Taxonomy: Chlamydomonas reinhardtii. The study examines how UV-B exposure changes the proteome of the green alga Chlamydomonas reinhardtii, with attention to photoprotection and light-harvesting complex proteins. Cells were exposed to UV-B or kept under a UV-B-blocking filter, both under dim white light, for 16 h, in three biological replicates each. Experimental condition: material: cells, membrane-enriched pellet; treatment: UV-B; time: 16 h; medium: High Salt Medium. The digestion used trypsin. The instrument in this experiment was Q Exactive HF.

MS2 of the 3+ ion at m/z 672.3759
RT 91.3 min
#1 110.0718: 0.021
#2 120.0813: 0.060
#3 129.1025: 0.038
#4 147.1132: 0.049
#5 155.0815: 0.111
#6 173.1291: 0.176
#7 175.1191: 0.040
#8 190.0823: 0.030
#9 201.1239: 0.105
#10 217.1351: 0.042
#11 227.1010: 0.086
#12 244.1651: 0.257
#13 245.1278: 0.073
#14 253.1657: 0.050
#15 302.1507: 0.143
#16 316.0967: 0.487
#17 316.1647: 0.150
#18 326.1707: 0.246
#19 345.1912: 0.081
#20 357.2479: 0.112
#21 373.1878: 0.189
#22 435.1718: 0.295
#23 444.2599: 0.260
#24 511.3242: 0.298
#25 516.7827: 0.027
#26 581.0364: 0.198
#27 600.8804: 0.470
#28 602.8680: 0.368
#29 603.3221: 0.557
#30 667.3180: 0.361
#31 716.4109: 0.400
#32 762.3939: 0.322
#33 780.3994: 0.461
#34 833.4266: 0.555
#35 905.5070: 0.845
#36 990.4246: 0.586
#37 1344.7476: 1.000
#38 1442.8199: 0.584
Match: SIGPFAVPEVIHWAPGLPK [probable]
Molecular formula: C98H147N23O23
Intensity explained: 35%
Bonds covered: 7 of 18
Protein match: Acetyl-coenzyme A synthetase (CHLRE_07g353450v5, A8JFR9)
Residues: 606-624
Species: Chlamydomonas reinhardtii
Observed mass: 2014.106 Da
Identified fragments:
#1 110.0718: 0.021 (imm H)
#2 120.0813: 0.060 (imm F)
#3 129.1025: 0.038 (y1-H2O)
#4 147.1132: 0.049 (y1)
#5 155.0815: 0.111 (unknown)
#6 173.1291: 0.176 (a2)
#7 175.1191: 0.040 (unknown)
#8 190.0823: 0.030 (unknown)
#9 201.1239: 0.105 (b2)
#10 217.1351: 0.042 (unknown)
#11 227.1010: 0.086 (unknown)
#12 244.1651: 0.257 (y2)
#13 245.1278: 0.073 (unknown)
#14 253.1657: 0.050 (unknown)
#15 302.1507: 0.143 (int. GPF)
#16 316.0967: 0.487 (unknown)
#17 316.1647: 0.150 (int. PFA)
#18 326.1707: 0.246 (int. VPE)
#19 345.1912: 0.081 (unknown)
#20 357.2479: 0.112 (y3)
#21 373.1878: 0.189 (int. GPFA)
#22 435.1718: 0.295 (unknown)
#23 444.2599: 0.260 (unknown)
#24 511.3242: 0.298 (y5)
#25 516.7827: 0.027 (unknown)
#26 581.0364: 0.198 (unknown)
#27 600.8804: 0.470 (unknown)
#28 602.8680: 0.368 (unknown)
#29 603.3221: 0.557 (unknown)
#30 667.3180: 0.361 (unknown)
#31 716.4109: 0.400 (unknown)
#32 762.3939: 0.322 (int. PEVIHW)
#33 780.3994: 0.461 (unknown)
#34 833.4266: 0.555 (unknown)
#35 905.5070: 0.845 (y8)
#36 990.4246: 0.586 (unknown)
#37 1344.7476: 1.000 (unknown)
#38 1442.8199: 0.584 (y13)